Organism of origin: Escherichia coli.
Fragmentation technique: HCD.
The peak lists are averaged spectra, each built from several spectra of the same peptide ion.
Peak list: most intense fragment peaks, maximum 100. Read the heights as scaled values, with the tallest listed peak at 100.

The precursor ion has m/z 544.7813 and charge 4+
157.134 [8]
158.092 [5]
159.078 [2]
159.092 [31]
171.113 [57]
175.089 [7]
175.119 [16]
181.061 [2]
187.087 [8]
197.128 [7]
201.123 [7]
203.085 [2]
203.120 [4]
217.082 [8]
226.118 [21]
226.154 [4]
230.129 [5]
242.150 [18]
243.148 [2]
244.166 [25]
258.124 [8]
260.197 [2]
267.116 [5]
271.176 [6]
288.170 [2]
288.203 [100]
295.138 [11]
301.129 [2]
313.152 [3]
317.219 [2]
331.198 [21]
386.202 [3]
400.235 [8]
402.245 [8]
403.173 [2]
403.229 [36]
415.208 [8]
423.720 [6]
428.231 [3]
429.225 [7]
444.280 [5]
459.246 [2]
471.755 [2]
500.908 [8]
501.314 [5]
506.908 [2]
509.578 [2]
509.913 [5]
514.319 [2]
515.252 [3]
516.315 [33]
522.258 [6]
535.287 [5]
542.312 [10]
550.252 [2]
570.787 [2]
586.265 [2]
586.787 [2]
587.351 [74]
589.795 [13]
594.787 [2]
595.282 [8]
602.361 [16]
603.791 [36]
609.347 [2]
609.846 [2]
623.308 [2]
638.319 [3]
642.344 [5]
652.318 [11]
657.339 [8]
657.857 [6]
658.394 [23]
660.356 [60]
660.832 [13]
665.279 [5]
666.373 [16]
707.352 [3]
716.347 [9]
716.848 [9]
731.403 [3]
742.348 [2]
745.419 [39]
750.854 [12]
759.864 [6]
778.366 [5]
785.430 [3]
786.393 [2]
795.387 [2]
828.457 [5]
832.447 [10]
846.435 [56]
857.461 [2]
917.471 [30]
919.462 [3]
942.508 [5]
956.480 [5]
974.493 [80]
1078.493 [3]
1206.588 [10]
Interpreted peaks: 158.09 [y1-NH3+]; 159.08 [int(SA)]; 159.09 [imm. W]; 175.12 [y1+]; 226.12 [b2-NH3+]; 243.15 [b2+]; 271.18 [y2-NH3+]; 288.20 [y2+]; 295.14 [int(PQS-H2O)]; 301.13 [int(NW)]; 313.15 [int(PQS)]; 386.20 [y3-NH3+]; 403.23 [y3+]; 428.23 [y8-H2O++]; 429.23 [b3+]; 506.91 [b12+++]; 514.32 [a4+]; 516.32 [y4+]; 522.26 [b8++]; 542.31 [b4+]; 550.25 [int(KEEY)]; 587.35 [y5+]; 594.79 [b9-H2O++]; 595.28 [b9-NH3++]; 603.79 [b9++]; 623.31 [y11-NH3++]; 652.32 [b10++]; 657.34 [b5+]; 658.39 [y6+]; 707.35 [b11-H2O++]; 716.35 [b11++]; 716.85 [b11++ iso1]; 745.42 [y7+]; 750.85 [b12-H2O++]; 759.86 [b12++]; 785.43 [b6+]; 795.39 [b13++]; 1206.59 [b9+]
Suggested sequence: KNWIDKEEYPQSAAIDLR 99%
Formula: C97H150N26O31
Theoretical neutral mass: 2175.0960 Da
Bond coverage: 15 of 17
Residues the ladder does not order: K1-N2